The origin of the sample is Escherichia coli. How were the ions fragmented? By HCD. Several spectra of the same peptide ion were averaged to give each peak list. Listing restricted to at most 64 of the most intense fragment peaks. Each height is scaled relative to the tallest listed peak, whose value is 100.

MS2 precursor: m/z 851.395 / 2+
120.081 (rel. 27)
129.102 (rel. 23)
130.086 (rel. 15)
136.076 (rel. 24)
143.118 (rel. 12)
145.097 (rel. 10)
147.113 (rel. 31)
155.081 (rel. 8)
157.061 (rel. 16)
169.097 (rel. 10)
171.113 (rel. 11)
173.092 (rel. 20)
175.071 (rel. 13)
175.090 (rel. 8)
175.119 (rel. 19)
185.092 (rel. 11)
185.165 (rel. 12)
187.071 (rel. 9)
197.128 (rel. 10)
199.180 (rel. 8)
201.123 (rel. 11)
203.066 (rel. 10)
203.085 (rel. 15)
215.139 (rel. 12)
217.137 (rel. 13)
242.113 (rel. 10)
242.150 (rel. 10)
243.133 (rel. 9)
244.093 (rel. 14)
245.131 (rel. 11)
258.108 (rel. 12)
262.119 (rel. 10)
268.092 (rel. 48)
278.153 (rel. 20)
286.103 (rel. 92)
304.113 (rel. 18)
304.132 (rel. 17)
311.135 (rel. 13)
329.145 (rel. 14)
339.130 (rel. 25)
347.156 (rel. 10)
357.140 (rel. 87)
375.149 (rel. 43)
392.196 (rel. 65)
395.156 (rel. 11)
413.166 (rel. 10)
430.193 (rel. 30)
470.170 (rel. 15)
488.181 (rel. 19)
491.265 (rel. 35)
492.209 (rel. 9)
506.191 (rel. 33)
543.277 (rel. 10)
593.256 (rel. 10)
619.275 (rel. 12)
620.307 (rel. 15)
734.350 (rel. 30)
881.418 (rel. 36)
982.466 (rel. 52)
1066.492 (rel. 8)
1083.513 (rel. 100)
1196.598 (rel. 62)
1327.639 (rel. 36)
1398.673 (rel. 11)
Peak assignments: y1 at 147.11, y2 at 278.15, y3 at 392.20, y4 at 491.27, y5 at 620.31, y6 at 734.35, y7 at 881.42, y8 at 982.47, y9 at 1083.51, y10 at 1196.60, y11 at 1327.64, y12 at 1398.67, b2 at 203.07, b3 at 304.11, b4 at 375.15, b5 at 506.19, b6 at 619.28, y1-H2O at 129.10, y1-NH3 at 130.09, y9-NH3 at 1066.49, b3-H2O at 286.10, b4-H2O at 357.14, b5-H2O at 488.18, a2 at 175.07, a4 at 347.16, int TA-CO at 145.10, int TA-H2O at 155.08, int TA at 173.09, int AM-CO at 175.09, int LT-H2O at 197.13, int AM at 203.09, int LT at 215.14, int ML-CO at 217.14, int NE at 244.09, int ML at 245.13, int FN at 262.12, int TAM at 304.13, int TFNE at 492.21, immonium F at 120.08
Peptide call: N[Deamidated]STAMLTTFNEVNMK (99%)
Modified residues: deamidation on N1; Molecular formula: C71H116N18O26S2; Calculated mass: 1700.7750 Da; Share of listed intensity explained: 74%; Cleavages seen: 13 of 14; Protein match: Dihydrolipoyllysine-residue succinyltransferase component of 2-oxoglutarate dehydrogenase complex (sucB, P0AFG6); Taxon: Escherichia coli